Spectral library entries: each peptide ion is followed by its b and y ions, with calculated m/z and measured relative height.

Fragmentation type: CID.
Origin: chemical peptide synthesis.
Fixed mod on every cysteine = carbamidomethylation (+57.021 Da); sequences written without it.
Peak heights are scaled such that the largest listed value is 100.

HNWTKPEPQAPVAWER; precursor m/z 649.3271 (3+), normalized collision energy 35
219.598	1	b3++
245.624	1	y3++
252.109	21	b2+
270.122	1	b4++
281.143	1	y4++
304.162	2	y2+
334.169	1	b5++
379.203	12	y6++
382.696	2	b6++
414.722	2	y7++
438.188	13	b3+
447.217	7	b7++
490.241	6	y3+
495.743	3	b8++
527.277	61	y9++
539.236	6	b4+
559.773	7	b9++
561.278	15	y4+
595.291	29	b10++
640.325	17	y11++
660.346	6	y5+
667.331	7	b5+
693.352	3	b12++
704.373	12	y12++
728.870	2	b13++
757.399	91	y6+
764.384	1	b6+
821.910	2	b14++
828.436	36	y7+
847.936	87	y14++
886.431	6	b15++
893.426	23	b7+
904.958	100	y15++
956.495	6	y8+
990.479	1	b8+
1053.548	26	y9+
1118.538	1	b9+
1182.590	1	y10+
1189.575	4	b10+
1279.643	23	y11+
1407.738	1	y12+
1456.733	1	b13+
1508.786	1	y13+

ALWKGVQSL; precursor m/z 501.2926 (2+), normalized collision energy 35
185.128	28	b2+
219.134	61	y2+
250.155	1	b4++
316.192	3	y6++
328.200	1	b6++
347.193	28	y3+
371.208	34	b3+
392.229	9	b7++
409.232	39	y7++
435.745	94	b8++
465.774	9	y8++
556.324	3	b5+
631.377	19	y6+
655.393	35	b6+
783.451	94	b7+
817.457	100	y7+
870.483	23	b8+

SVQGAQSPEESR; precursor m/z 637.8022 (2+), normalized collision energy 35
187.108	1	b2+
262.151	5	y2+
315.166	7	b3+
352.664	1	y6++
372.188	3	b4+
391.194	2	y3+
416.693	1	y7++
443.225	12	b5+
520.236	1	y4+
544.752	100	y10++
571.283	18	b6+
594.286	1	y11++
617.289	35	y5+
658.315	10	b7+
704.321	57	y6+
755.368	1	b8+
832.380	32	y7+
884.411	1	b9+
903.417	8	y8+
960.438	34	y9+
1013.453	5	b10+
1088.497	5	y10+
1100.485	1	b11+

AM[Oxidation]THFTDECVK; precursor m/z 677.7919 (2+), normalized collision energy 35
219.080	6	b2+
246.181	4	y2+
320.127	6	b3+
353.155	4	b6++
376.168	1	y6++
406.212	18	y3+
410.668	5	b7++
457.186	17	b4+
475.190	4	b8++
518.232	50	y8++
535.254	85	y4+
555.205	10	b9++
568.756	96	y9++
604.255	37	b5+
642.273	36	y10++
650.281	33	y5+
705.302	10	b6+
751.329	70	y6+
820.329	77	b7+
898.398	100	y7+
949.372	16	b8+
1035.456	34	y8+
1109.403	15	b9+
1136.504	42	y9+
1208.471	29	b10+

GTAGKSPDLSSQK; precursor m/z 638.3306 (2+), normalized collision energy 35
230.114	3	b3+
275.171	4	y2+
287.135	4	b4+
300.161	3	b7++
339.177	1	y6++
362.203	11	y3+
414.217	6	b9++
415.230	14	b5+
431.219	2	y8++
449.235	16	y4+
495.267	15	y9++
501.249	5	b11++
502.262	27	b6+
523.777	57	y10++
559.296	53	y11++
562.320	55	y5+
565.278	14	b12++
599.315	23	b7+
677.346	8	y6+
714.342	41	b8+
774.399	100	y7+
827.426	17	b9+
861.431	100	y8+
914.458	15	b10+
989.526	10	y9+
1001.490	10	b11+
1046.548	9	y10+
1117.585	2	y11+
1129.548	18	b12+

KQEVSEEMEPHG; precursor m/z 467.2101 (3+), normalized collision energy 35
129.084	1	b2++
213.098	7	y2+
220.100	2	y4++
243.140	7	b4++
257.161	3	b2+
285.621	18	y5++
286.656	8	b5++
310.151	27	y3+
350.142	18	y6++
351.177	12	b6++
386.203	11	b3+
414.663	20	y7++
415.698	56	b7++
439.194	64	y4+
458.179	65	y8++
481.218	23	b8++
485.272	26	b4+
507.713	7	y9++
545.740	33	b9++
570.234	100	y5+
572.235	48	y10++
572.304	48	b5+
594.266	8	b10++
636.264	32	y11++
699.277	20	y6+
701.346	21	b6+
828.319	2	y7+
830.389	18	b7+
961.430	1	b8+

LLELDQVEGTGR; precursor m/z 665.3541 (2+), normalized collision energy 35
227.175	29	b2+
232.140	12	y2+
333.188	11	y3+
356.218	36	b3+
373.693	3	y7++
390.210	81	y4+
431.207	2	y8++
469.302	21	b4+
487.749	2	y9++
519.252	96	y5+
552.270	54	y10++
584.329	29	b5+
608.812	16	y11++
618.321	48	y6+
712.388	17	b6+
746.379	48	y7+
811.456	53	b7+
861.406	100	y8+
940.499	47	b8+
974.490	75	y9+
997.520	10	b9+
1098.568	26	b10+
1103.533	83	y10+
1155.589	5	b11+
1216.617	1	y11+

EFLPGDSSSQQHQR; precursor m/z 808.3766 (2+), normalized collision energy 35
277.118	7	b2+
303.178	6	y2+
390.202	3	b3+
435.712	4	y7++
440.236	5	y3+
479.228	7	y8++
487.255	3	b4+
536.742	2	y9++
544.277	2	b5+
565.253	7	y10++
568.295	6	y4+
613.779	100	y11++
659.304	8	b6+
670.321	30	y12++
696.354	2	y5+
721.321	6	b13++
743.855	5	y13++
746.336	7	b7+
783.386	8	y6+
833.368	1	b8+
870.418	5	y7+
920.400	1	b9+
957.450	23	y8+
1048.458	1	b10+
1072.477	2	y9+
1129.498	3	y10+
1176.517	2	b11+
1226.551	26	y11+
1313.576	3	b12+
1339.635	1	y12+
1441.634	3	b13+

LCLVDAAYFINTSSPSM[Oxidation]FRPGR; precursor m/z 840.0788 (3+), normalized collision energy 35
243.151	1	y4++
274.122	10	b2+
329.193	1	y3+
387.206	10	b3+
390.203	1	y6++
433.719	1	y7++
482.245	2	y8++
485.294	1	y4+
486.274	5	b4+
525.761	1	y9++
601.301	4	b5+
619.801	1	y11++
632.363	1	y5+
672.339	4	b6+
676.822	5	y12++
733.364	10	y13++
743.376	4	b7+
779.398	1	y6+
806.899	19	y14++
866.430	1	y7+
888.430	29	y15++
906.439	3	b8+
923.949	33	y16++
959.467	33	y17++
963.483	1	y8+
1016.981	100	y18++
1050.515	1	y9+
1053.507	3	b9+
1095.522	5	b19++
1137.547	1	y10+
1144.048	1	b20++
1166.591	2	b10+
1172.559	1	b21++
1203.073	8	y21++
1238.595	1	y11+
1280.634	1	b11+
1381.682	1	b12+
1465.722	1	y13+
1468.714	1	b13+
1555.746	1	b14+

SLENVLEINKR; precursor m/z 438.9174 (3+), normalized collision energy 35
152.111	1	y2++
175.119	1	y1+
201.123	8	b2+
209.132	1	y3++
265.674	1	y4++
303.214	1	y2+
330.166	1	b3+
330.195	1	y5++
386.737	2	y6++
417.257	1	y3+
444.209	1	b4+
493.293	5	y8++
530.341	1	y4+
543.277	1	b5+
557.814	100	y9++
570.817	1	b10++
614.356	2	y10++
656.361	1	b6+
659.383	1	y5+
772.468	1	y6+
785.404	1	b7+
871.536	1	y7+
898.488	1	b8+